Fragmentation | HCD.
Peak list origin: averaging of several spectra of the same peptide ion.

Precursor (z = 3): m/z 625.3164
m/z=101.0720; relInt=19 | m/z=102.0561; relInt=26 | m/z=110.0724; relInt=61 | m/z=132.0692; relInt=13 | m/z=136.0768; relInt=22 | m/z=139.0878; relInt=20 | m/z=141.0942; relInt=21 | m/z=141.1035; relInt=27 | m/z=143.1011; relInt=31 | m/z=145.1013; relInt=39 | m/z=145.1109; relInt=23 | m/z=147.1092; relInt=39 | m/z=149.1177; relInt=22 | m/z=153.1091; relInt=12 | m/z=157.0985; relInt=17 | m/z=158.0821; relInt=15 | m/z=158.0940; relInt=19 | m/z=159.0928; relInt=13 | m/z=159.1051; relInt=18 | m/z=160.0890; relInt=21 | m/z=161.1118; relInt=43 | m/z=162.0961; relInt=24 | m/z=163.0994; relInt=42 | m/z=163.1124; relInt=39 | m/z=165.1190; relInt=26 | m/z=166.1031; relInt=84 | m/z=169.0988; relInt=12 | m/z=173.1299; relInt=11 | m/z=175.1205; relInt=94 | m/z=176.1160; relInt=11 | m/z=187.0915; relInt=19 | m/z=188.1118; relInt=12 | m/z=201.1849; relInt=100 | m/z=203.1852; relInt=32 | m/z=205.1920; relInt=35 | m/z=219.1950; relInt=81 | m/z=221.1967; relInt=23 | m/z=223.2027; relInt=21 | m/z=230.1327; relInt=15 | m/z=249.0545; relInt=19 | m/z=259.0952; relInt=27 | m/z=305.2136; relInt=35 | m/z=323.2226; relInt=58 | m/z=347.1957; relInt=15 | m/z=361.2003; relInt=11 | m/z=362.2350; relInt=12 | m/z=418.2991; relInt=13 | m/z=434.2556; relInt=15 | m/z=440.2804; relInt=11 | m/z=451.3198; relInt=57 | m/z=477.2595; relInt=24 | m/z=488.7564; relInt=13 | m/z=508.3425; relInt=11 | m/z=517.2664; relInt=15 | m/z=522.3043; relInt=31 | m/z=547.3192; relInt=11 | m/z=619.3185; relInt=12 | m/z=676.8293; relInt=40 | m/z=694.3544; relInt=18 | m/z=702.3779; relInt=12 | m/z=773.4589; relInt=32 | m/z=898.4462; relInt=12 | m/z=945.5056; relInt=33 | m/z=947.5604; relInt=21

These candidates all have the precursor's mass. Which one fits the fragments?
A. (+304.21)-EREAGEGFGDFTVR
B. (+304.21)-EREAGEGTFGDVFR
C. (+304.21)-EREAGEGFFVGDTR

A
Count the b and y ions that match: 9 for A, 5 for B and 6 for C.

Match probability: 99%
Matched peaks: {"175.1205": "y1", "522.3043": "y4", "694.3544": "y6", "898.4462": "y8", "434.2556": "b1", "488.7564": "b6++", "517.2664": "b7++", "619.3185": "b9++", "676.8293": "b10++", "158.0940": "y1-NH3", "702.3779": "b3-NH3", "102.0561": "imm(E)", "305.2136": "intact tag"}